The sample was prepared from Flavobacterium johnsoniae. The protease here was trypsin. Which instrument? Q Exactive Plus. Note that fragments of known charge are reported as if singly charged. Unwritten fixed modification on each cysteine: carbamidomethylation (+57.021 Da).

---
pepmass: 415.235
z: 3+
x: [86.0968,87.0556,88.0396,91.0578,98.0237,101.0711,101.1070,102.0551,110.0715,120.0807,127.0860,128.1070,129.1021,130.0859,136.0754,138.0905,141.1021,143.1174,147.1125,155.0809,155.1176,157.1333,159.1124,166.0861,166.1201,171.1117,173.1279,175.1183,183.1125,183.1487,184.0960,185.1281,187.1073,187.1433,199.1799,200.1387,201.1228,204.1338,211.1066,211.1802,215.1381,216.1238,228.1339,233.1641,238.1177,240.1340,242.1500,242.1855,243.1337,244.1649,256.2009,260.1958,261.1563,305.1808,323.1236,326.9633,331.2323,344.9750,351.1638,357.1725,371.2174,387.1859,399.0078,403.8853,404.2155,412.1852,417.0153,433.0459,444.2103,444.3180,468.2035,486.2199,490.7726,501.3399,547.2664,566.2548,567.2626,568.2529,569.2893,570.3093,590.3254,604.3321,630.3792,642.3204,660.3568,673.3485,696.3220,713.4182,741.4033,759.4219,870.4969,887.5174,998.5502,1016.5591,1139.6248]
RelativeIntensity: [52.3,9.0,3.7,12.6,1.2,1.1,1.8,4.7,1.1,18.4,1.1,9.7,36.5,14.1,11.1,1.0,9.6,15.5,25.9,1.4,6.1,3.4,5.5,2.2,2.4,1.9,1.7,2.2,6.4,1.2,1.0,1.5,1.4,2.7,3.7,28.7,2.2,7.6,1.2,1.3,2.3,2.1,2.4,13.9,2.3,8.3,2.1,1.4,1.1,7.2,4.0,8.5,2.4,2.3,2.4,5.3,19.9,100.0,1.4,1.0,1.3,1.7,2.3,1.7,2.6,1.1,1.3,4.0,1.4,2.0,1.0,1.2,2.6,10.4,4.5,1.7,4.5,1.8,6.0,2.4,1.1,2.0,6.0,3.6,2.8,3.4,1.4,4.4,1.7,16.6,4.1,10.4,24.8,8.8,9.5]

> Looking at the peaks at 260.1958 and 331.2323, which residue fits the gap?
The spacing of 71.0365 matches alanine (A), whose residue mass is 71.0371.

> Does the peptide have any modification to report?
None.

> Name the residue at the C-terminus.
K = lysine.

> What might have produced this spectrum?
1. NIEKEEGIALK - 0.99

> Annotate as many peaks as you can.
86.0968 is immonium L/I; 87.0556 is a1+; 101.1070 is immonium K; 102.0551 is immonium E; 129.1021 is y1-H2O+; 130.0859 is y1-NH3+; 147.1125 is y1+; 166.1201 is y3++; 200.1387 is a2+; 211.1066 is b2-NH3+; 228.1339 is b2+; 242.1500 is internal-GIA; 242.1855 is y2-H2O+; 260.1958 is y2+; 331.2323 is y3+; 357.1725 is b3+; 387.1859 is internal-EKE; 444.2103 is internal-KEEG; 444.3180 is y4+; 501.3399 is y5+; 630.3792 is y6+; 759.4219 is y7+; 870.4969 is y8-NH3+; 887.5174 is y8+; 998.5502 is y9-H2O+; 1016.5591 is y9+

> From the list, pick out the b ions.
b2 and b3.